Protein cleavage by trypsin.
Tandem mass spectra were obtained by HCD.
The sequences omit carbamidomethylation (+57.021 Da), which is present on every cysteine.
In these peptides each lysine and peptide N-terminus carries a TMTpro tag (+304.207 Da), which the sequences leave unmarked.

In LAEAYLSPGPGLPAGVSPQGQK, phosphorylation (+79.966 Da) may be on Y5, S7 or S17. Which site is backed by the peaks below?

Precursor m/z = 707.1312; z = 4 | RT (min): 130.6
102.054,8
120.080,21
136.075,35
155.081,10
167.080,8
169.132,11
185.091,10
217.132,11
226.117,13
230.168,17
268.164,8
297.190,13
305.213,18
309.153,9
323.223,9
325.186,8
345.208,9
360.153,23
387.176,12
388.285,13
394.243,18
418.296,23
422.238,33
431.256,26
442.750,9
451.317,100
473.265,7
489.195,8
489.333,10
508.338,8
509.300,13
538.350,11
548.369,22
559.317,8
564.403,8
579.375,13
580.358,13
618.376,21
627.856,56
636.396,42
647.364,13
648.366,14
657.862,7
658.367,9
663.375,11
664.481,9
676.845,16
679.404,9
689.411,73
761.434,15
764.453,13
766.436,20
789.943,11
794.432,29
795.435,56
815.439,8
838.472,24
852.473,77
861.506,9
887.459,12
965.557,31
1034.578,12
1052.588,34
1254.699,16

What is seen for y10++ at 676.845, y15++ at 887.459 and b7 at 1052.588 fits S17 and does not fit S7. b5 at 852.473, b6 at 965.557 and b7 at 1052.588 can be matched with the modification on S17, but not with it on Y5. The residue carrying it is S17: LAEAYLSPGPGLPAGVS(+79.97)PQGQK.

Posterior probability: 99%
Annotation:
imm. E	102.054
imm. Y	136.075
int(PG)	155.081
int(SP-H2O)	167.080
int(SP)	185.091
int(PQ)	226.117
int(PGL)	268.164
cleaved tag	305.213
int(PGPG)	309.153
int(GPGL)	325.186
b1	418.296
int(PGPGL)	422.238
y5++	431.256
y1	451.317
b2	489.333
y2	579.375
b3	618.376
y10-H3PO4++	627.856
y3	636.396
y10++	676.845
b4	689.411
y13-H3PO4++	761.434
y4	764.453
y14-H3PO4++	789.943
y15-H3PO4++	838.472
b5	852.473
y5	861.506
y15++	887.459
b6	965.557
b7-H2O	1034.578
b7	1052.588
y10-H3PO4	1254.699